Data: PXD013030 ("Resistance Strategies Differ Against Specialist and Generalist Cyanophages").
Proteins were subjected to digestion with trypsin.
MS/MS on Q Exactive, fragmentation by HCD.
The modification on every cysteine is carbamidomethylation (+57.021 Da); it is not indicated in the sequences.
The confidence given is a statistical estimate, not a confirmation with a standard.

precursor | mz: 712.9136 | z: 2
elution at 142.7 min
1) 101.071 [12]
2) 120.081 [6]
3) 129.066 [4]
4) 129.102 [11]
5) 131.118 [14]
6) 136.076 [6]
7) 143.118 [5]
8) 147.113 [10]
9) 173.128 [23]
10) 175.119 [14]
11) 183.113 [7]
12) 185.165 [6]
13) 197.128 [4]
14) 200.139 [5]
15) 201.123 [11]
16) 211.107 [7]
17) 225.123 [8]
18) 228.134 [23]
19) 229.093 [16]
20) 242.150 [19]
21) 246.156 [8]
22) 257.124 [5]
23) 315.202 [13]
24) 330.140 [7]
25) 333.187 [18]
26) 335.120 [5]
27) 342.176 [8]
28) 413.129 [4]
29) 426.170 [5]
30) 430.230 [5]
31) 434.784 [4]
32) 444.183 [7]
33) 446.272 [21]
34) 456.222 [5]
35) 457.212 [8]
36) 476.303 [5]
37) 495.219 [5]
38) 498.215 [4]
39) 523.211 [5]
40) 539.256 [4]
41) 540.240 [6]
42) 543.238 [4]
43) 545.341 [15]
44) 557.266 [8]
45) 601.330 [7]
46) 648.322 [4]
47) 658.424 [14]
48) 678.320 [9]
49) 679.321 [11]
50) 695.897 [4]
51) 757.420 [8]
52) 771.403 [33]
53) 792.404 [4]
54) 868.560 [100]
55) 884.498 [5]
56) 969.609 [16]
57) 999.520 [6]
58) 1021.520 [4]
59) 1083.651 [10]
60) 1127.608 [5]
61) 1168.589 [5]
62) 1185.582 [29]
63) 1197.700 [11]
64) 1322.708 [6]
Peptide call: INNNTPILVISAR (confidence 0.99)
Modified residues: none
Precursor error: -1.4 ppm
Explained intensity: 55%
Bond coverage: 10 of 12
Measured neutral mass: 1423.813 Da
Order not fixed by the main ion series: I1-N2, P6-I7
Ions assigned:
175.119	y1 +R
246.156	y2 +A
333.187	y3 +S
446.272	y4 +I
545.341	y5 +V
658.424	y6 +L
868.560	y8 +PI
434.784	y8++
969.609	y9 +T
1083.651	y10 +N
1197.700	y11 +N
228.134	b2 +IN
342.176	b3 +N
456.222	b4 +N
557.266	b5 +T
476.303	y9-H2O++
211.107	b2-NH3
539.256	b5-H2O
540.240	b5-NH3
200.139	a2
173.128	IS-CO internal
183.113	IS-H2O internal
201.123	IS internal
229.093	NN internal
330.140	NNT internal
444.183	NNNT internal
Probable co-eluting peptide: LQGEDIPLMDPAK/2 at m/z 713.87, with y1 147.113, b2 242.150, y3 315.202, y4 430.230, b5 543.238, y7 771.403, y9 999.520, y11 1185.582